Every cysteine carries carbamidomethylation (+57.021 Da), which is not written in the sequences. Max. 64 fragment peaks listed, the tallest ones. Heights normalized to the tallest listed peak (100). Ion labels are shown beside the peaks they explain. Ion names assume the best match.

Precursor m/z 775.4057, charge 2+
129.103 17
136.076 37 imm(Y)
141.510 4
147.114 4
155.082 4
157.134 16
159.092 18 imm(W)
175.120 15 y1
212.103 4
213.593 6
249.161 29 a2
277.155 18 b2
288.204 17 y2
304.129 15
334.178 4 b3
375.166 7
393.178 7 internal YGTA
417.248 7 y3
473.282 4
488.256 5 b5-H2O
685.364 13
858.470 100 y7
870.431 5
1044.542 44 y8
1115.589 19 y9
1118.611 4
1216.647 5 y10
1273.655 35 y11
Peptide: IYGTAWPTKDELR, almost certain
Formula: C71H108N18O21
Calculated monoisotopic mass: 1548.7936 Da
Precursor mass error: +2.1 ppm
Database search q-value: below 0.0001
Stretches of unproven order: I1-Y2, P7-D10

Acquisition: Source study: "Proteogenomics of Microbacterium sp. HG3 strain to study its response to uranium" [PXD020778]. Species sampled: Microbacterium sp. Recorded for this sample: strain: HG3. Proteins were subjected to digestion with trypsin. Run on Q Exactive HF.